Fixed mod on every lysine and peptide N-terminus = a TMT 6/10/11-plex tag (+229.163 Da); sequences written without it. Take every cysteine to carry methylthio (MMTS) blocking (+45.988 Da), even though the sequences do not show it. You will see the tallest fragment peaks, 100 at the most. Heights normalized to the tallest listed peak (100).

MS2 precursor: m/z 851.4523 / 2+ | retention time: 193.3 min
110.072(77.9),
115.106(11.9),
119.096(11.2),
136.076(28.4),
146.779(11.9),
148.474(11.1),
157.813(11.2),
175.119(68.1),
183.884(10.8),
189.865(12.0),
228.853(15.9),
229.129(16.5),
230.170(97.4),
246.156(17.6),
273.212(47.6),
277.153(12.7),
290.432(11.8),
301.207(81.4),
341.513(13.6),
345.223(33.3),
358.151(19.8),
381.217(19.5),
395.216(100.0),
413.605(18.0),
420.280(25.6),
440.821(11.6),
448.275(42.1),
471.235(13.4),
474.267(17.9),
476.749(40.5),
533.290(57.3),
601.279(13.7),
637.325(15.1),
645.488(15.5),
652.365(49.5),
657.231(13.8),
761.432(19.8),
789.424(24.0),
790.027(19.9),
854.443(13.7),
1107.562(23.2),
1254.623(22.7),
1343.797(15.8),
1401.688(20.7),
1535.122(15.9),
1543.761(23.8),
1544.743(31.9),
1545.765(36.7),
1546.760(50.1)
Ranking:
  AFFGHYLYEVAR (confidence 0.99)
Modified residues: only the fixed ones
Formula: C80[13C]4H117N18[15N]O19
Precursor mass error: +1.3 ppm
Explained intensity: 63%
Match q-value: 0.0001
Source protein: Albumin (ALB, P49065)
Observed mass: 1700.890 Da
Peak annotations:
175.119,y1 +R
246.156,y2 +A
345.223,y3 +V
474.267,y4 +E
637.325,y5 +Y
1107.562,y9
1254.623,y10 +F
1401.688,y11 +F
301.207,b1 +A
448.275,b2 +F
652.365,b4 +FG
789.424,b5 +H
476.749,b6^2 +Y
533.290,b7^2 +L
229.129,y2-NH3
273.212,a1
420.280,a2
761.432,a5
277.153,internal YL
358.151,internal GHY
471.235,internal GHYL
110.072,Imm-H
136.076,Imm-Y
230.170,tag ion

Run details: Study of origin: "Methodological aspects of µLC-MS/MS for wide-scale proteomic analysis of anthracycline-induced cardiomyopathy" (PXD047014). The sample under study is from Oryctolagus cuniculus. The sample: strain: New Zealand White; material: left ventricular myocardium; tmt channels: daunorubicin-treated and saline control, 3 animals each. Proteins were proteolysed with trypsin. Instrument used: Q Exactive. Fragmentation used: HCD.